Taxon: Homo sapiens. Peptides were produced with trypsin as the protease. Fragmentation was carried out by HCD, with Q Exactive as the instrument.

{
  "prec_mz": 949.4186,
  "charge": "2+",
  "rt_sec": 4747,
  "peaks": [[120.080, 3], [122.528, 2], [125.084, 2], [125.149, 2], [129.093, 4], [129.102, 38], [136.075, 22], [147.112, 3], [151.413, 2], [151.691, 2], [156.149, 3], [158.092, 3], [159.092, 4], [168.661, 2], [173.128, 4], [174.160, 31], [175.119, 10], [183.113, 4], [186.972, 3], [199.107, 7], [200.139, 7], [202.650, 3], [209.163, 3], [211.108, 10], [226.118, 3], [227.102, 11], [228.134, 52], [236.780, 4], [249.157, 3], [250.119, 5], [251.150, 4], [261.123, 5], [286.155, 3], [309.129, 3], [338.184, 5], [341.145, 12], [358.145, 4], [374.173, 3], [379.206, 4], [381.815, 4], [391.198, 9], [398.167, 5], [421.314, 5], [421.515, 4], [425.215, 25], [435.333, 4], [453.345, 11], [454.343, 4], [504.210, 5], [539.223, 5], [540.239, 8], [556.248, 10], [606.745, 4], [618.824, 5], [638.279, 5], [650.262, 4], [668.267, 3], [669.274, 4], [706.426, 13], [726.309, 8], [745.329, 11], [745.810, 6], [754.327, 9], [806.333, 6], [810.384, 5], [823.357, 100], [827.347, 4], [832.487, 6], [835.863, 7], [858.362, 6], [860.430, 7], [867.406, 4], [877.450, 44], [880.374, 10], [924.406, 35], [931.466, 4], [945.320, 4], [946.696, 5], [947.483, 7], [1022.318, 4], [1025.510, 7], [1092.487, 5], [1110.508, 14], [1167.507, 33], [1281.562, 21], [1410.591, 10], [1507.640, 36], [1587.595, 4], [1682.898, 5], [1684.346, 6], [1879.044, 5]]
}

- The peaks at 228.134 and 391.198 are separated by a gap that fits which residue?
  With a residue mass of 163.063, tyrosine (Y) matches the gap of 163.064.

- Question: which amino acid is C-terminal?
  R = arginine.

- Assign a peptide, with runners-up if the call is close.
  LNYPENGWTPGEDSYR - 0.99

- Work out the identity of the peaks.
  175.119 is y_1 +R; 338.184 is y_2 +Y; 425.215 is y_3 +S; 540.239 is y_4 +D; 669.274 is y_5 +E; 726.309 is y_6 +G; 823.357 is y_7 +P; 924.406 is y_8 +T; 1167.507 is y_10 +GW; 1281.562 is y_11 +N; 1410.591 is y_12 +E; 1507.640 is y_13 +P; 754.327 is y_13²⁺; 835.863 is y_14²⁺ +Y; 228.134 is b_2 +LN; 391.198 is b_3 +Y; 158.092 is y_1-NH3; 806.333 is y_7-NH3; 1092.487 is y_9-H2O; 745.329 is y_13-H2O²⁺; 745.810 is y_13-NH3²⁺; 827.347 is y_14-NH3²⁺; 211.108 is b_2-NH3; 374.173 is b_3-NH3; 200.139 is a_2; 199.107 is int(TP); 227.102 is int(PE); 261.123 is int(YP); 341.145 is int(PEN); 398.167 is int(PENG); 504.210 is int(NYPE); 136.075 is Imm-Y; 159.092 is Imm-W

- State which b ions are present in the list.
  b2 and b3.

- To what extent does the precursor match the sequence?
  Against the calculated m/z of 949.4212, the error is -2.7 ppm.

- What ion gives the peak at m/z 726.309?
  m/z 726.309 is assigned as y_6, that is, the last 6 residues (GEDSYR), charge 1+.